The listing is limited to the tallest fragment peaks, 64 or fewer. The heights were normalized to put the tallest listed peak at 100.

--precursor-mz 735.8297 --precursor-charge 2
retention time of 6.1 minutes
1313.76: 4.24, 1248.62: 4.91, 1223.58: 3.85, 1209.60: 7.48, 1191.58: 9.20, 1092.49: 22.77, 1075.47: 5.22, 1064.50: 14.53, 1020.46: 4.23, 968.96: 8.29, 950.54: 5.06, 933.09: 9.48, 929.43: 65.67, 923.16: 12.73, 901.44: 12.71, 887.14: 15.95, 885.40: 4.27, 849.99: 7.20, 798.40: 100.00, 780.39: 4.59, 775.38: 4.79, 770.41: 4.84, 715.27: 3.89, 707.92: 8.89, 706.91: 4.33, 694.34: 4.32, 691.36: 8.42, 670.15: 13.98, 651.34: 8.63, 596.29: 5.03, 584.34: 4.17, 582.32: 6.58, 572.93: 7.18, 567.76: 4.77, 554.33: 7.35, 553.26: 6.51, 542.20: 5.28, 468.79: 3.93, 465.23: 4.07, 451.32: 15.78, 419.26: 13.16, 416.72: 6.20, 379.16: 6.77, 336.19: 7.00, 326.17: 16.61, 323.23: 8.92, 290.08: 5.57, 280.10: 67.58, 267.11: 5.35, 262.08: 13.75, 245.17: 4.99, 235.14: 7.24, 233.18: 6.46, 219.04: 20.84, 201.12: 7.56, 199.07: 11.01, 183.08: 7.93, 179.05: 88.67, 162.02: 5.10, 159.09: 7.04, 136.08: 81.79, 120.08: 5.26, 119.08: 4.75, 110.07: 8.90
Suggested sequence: (+304.21)-NYSEMYVTC(+57.02)
Match confidence: 99%
Mods: a TMTpro tag on the N-terminus and carbamidomethylation on C9
Calculated monoisotopic mass: 1469.6491 Da
Bond coverage: 7 of 8
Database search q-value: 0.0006
Source protein: Regucalcin (RGN, Q15493)
Residues: 254-262
Taxon: Homo sapiens
Peptide ends: one end was not made by the enzyme
Fragment assignments:
imm Y: 136.08
y1: 179.05
VT internal: 201.12
y2-H2O: 262.08
y2: 280.10
y3: 379.16
b1: 419.26
a2: 554.33
b2: 582.32
b3-H2O: 651.34
b4-H2O: 780.39
b4: 798.40
a5: 901.44
b5: 929.43
a6: 1064.50
b6-NH3: 1075.47
b6: 1092.49
b7: 1191.58

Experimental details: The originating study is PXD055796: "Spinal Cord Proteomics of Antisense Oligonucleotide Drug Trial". The analysed material came from Homo sapiens. Digest: trypsin. Spectra from Orbitrap Astral, fragmentation method HCD.